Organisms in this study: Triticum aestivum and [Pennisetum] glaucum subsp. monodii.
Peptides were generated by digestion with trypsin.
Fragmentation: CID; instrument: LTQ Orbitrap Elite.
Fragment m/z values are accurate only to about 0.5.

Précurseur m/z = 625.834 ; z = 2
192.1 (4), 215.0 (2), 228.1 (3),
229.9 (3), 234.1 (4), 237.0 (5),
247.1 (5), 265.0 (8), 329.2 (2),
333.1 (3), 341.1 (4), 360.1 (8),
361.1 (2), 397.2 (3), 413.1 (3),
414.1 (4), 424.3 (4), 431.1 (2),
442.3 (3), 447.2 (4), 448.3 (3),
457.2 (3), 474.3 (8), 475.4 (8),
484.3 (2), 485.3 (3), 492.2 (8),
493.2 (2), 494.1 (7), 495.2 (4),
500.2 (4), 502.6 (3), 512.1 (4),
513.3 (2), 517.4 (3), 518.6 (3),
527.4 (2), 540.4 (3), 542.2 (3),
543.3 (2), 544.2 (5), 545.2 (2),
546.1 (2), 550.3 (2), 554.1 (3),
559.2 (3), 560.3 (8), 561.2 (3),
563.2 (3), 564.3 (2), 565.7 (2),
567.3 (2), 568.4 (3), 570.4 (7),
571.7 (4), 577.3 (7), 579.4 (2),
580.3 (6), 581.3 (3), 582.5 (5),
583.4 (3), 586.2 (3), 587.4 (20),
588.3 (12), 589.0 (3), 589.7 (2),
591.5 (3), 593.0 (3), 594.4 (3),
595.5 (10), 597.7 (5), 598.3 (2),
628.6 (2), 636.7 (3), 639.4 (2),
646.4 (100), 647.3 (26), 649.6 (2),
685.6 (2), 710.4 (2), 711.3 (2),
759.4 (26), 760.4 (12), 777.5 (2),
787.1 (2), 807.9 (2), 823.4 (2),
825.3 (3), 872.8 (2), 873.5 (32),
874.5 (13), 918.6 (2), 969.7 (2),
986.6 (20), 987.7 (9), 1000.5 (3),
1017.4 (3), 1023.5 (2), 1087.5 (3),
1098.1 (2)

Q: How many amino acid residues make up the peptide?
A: 11 residues long.

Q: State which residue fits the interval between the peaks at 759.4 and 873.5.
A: The interval measures 114.1 and matches asparagine (N), residue mass 114.0.

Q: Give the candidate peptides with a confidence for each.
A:
* YTINLPTDVSK: 99%

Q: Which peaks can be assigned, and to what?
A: 234.1: y2 | 247.1: b2-H2O | 265.0: b2 | 333.1: y3 | 360.1: b3-H2O | 361.1: b3-H2O isotope | 474.3: b4-H2O | 492.2: b4 | 493.2: b4 isotope | 587.4: b5-H2O | 646.4: y6 | 647.3: y6 isotope | 759.4: y7 | 760.4: y7 isotope | 873.5: y8 | 874.5: y8 isotope | 986.6: y9 | 987.7: y9 isotope | 1000.5: b9-NH3

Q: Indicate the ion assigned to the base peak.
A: m/z 646.4, ion y6, the last 6 residues (PTDVSK), charge 1+.

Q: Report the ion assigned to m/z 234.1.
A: The identity of the m/z 234.1 peak is y2: the last 2 residues (SK), charge 1+.

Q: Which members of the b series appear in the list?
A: b2 and b4.

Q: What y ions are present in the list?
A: y2, y3, y6, y7, y8 and y9.